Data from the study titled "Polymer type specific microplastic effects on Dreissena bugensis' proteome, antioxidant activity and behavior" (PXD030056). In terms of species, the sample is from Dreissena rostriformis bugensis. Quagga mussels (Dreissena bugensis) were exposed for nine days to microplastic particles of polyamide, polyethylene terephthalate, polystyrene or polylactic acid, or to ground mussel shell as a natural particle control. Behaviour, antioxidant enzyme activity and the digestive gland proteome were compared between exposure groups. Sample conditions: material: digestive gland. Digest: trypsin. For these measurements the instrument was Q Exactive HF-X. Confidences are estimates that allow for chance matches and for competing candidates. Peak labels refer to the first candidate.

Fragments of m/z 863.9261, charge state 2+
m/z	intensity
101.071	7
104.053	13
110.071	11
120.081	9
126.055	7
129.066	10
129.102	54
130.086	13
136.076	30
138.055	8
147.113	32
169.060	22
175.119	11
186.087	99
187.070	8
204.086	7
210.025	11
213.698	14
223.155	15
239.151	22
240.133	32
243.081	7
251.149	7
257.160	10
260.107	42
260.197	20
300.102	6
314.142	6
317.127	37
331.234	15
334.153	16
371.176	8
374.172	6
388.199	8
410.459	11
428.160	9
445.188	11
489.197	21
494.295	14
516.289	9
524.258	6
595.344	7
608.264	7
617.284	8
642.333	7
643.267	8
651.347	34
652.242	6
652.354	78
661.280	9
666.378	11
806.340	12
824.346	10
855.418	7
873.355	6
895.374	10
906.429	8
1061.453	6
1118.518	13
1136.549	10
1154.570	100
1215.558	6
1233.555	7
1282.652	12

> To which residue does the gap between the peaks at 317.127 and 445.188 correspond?
The residue matching the gap of 128.061 is glutamine (Q), residue mass 128.059.

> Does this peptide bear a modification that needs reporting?
No modification to report.

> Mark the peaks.
y1: 147.113
y2: 260.197
y3: 331.234
y4: 494.295
y5: 595.344
y6: 666.378
y10: 1154.570
y11: 1282.652
b2: 186.087
b3: 317.127
b4: 445.188
b11: 1233.555
b11^2+: 617.284
y1-H2O: 129.102
y1-NH3: 130.086
y10-H2O: 1136.549
b2-NH3: 169.060
b3-NH3: 300.102
b4-NH3: 428.160
b11-H2O: 1215.558
precursor-NH3^2+: 855.418
int(DA): 187.070
int(QK): 257.160
int(QM): 260.107
int(PFE): 374.172
int(MQK): 388.199
int(PFED): 489.197
int(PFEDAT): 661.280
imm Q: 101.071
imm M: 104.053
imm F: 120.081
imm Y: 136.076

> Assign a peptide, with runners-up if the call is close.
GQMQKPFEDATYALK
Conf.: 99%

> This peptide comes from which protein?
peptidylprolyl isomerase (DPMN_157167, A0A9D4EGV2, Dreissena polymorpha), residues 392 to 406.